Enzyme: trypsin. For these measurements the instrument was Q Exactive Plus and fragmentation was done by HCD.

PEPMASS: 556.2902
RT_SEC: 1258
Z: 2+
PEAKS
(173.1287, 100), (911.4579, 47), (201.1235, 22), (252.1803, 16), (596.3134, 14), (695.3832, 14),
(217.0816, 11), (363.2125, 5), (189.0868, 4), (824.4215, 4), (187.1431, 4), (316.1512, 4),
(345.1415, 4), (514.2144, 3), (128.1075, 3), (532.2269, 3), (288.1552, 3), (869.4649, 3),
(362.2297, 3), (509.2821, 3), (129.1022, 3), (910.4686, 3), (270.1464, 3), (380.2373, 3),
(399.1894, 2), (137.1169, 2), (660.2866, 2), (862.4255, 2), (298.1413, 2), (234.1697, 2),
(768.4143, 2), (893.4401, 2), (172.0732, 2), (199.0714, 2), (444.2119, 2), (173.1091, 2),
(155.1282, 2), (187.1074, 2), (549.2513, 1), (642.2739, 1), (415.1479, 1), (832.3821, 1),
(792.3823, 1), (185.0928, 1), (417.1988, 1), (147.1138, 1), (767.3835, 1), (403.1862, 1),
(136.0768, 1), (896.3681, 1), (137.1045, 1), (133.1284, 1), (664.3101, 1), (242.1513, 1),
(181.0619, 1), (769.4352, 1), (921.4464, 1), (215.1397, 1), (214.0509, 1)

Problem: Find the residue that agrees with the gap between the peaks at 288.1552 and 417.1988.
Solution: The residue matching the gap of 129.0436 is glutamate (E), residue mass 129.0426.

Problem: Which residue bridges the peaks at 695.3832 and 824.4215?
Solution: The difference is 129.0383, which corresponds to glutamate (E), residue mass 129.0426.

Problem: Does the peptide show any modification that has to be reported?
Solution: Yes, specifically a heavy SILAC label on K10.

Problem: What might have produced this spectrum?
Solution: TVSEVSEQPK[Label:13C(6)15N(2)] (very strong)

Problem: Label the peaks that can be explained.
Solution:
| m/z | ion |
|---|---|
| 137.1169 | y1-H2O |
| 155.1282 | y1 |
| 173.1287 | a2 |
| 187.1074 | int. VS |
| 189.0868 | int. SE-CO |
| 199.0714 | int. SE-H2O |
| 201.1235 | b2 |
| 217.0816 | int. SE |
| 234.1697 | y2-H2O |
| 252.1803 | y2 |
| 270.1464 | b3-H2O |
| 288.1552 | b3 |
| 298.1413 | int. VSE-H2O |
| 316.1512 | int. VSE |
| 345.1415 | int. SEQ |
| 362.2297 | y3-H2O |
| 363.2125 | y3-NH3 |
| 380.2373 | y3 |
| 399.1894 | b4-H2O |
| 403.1862 | int. SEVS |
| 417.1988 | b4 |
| 444.2119 | int. VSEQ |
| 509.2821 | y4 |
| 596.3134 | y5 |
| 695.3832 | y6 |
| 824.4215 | y7 |
| 893.4401 | y8-H2O |
| 911.4579 | y8 |

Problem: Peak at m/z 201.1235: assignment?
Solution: That's b2 at m/z 201.1235, in other words the first 2 residues (TV), charge 1+.

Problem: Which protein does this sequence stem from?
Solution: G patch domain-containing protein 8 (GPATCH8, Q9UKJ3), residues 457 to 466.